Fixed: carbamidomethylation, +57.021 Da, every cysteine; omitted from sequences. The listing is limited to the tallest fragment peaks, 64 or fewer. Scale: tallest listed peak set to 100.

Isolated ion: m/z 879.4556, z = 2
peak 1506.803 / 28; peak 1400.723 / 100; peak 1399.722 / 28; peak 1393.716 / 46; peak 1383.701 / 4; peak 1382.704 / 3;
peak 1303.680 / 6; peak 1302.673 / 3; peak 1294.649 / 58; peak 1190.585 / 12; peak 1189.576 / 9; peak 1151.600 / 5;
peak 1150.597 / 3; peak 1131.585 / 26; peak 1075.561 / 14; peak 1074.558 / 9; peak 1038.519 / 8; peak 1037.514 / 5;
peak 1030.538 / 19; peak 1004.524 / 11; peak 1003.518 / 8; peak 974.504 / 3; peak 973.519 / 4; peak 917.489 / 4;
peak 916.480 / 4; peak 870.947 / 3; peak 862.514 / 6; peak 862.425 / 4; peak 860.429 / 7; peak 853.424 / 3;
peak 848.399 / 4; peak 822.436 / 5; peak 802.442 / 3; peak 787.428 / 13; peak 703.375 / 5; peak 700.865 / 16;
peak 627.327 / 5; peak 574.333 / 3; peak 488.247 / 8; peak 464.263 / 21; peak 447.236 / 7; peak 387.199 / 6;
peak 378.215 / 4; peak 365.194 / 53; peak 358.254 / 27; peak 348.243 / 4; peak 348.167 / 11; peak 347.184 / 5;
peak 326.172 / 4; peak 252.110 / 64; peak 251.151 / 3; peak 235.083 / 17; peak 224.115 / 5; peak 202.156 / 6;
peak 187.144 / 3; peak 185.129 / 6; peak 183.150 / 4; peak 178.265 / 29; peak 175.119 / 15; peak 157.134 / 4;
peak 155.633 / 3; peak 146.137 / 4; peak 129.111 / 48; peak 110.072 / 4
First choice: NHLVYTGICLVTPDR
Est. probability: 99%
PTMs: only the fixed ones; Formula: C77H124N22O23S; Intensity explained: 49%; Backbone bonds with an ion: 11 of 14; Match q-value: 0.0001; Species: Rhizobium etli; Observed mass: 1756.897 Da
Fragment assignments: 110.072 (H immonium); 175.119 (y1+); 224.115 (a2+); 235.083 (b2-NH3+); 251.151 (internal HL); 252.110 (b2+); 347.184 (b3-H2O+); 348.167 (b3-NH3+); 365.194 (b3+); 387.199 (y3+); 447.236 (b4-NH3+); 464.263 (b4+); 488.247 (y4+); 627.327 (b5+); 822.436 (y14++); 860.429 (y7+); 870.947 (parent-NH3++); 973.519 (y8+); 1030.538 (y9+); 1131.585 (y10+); 1294.649 (y11+); 1393.716 (y12+); 1506.803 (y13+)

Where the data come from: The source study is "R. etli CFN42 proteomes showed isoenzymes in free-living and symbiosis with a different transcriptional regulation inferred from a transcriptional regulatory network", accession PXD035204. The sample originates from Rhizobium etli CFN 42. Cells lysed in urea/CHAPS, reduced, alkylated with IAA, ethanol-precipitated, lysines chemically acetylated, trypsin-digested, SDC removed; nano-LC-MS/MS on Orbitrap, MaxQuant label-free identification. The sample: strain: CFN42; material: free-living cells; setting: free-living culture; time: 6 h growth; medium: minimal medium with ammonium chloride and succinate. Cleaved with trypsin. Setup: LTQ, HCD.